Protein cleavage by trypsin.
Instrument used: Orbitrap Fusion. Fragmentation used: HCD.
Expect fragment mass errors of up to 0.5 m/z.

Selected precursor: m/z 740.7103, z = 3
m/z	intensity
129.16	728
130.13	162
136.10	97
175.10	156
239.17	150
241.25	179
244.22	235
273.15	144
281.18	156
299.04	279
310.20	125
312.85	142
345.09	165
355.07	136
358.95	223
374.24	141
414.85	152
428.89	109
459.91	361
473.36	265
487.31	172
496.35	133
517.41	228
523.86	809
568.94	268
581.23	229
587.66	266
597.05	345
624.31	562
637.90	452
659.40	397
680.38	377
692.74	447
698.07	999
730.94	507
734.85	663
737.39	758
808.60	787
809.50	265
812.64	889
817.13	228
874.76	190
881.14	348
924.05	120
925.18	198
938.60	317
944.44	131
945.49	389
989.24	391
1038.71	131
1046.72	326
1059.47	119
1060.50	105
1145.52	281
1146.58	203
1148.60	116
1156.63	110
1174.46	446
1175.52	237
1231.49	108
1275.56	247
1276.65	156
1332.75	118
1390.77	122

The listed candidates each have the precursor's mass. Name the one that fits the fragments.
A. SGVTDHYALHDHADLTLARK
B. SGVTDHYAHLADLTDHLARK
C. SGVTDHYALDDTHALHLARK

C - SGVTDHYALDDTHALHLARK.

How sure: 99%
Matched peaks: 812.64 y14^2+, 523.86 y9^2+, 808.60 y7, 737.39 y6, 129.16 y1-H2O, 734.85 parent-H2O^3+, 624.31 y5, 730.94 y13^2+, 692.74 y18^3+, 1174.46 b11, 989.24 y17^2+, 945.49 y8, 459.91 b5, 881.14 y15^2+, 597.05 b6, 1046.72 y9, 938.60 y16^2+, 299.04 b6^2+, 587.66 b11^2+ or y15^3+, 809.50 y7 M+1, 1275.56 b12, 1175.52 b11 M+1, 244.22 b3 or y4^2+, 581.23 y10^2+, 487.31 y4, 345.09 b4, 312.85 y5^2+, 374.24 y3, 1038.71 y18^2+, 944.44 b9, 924.05 b17^2+, 1059.47 b10, 136.10 imm. Y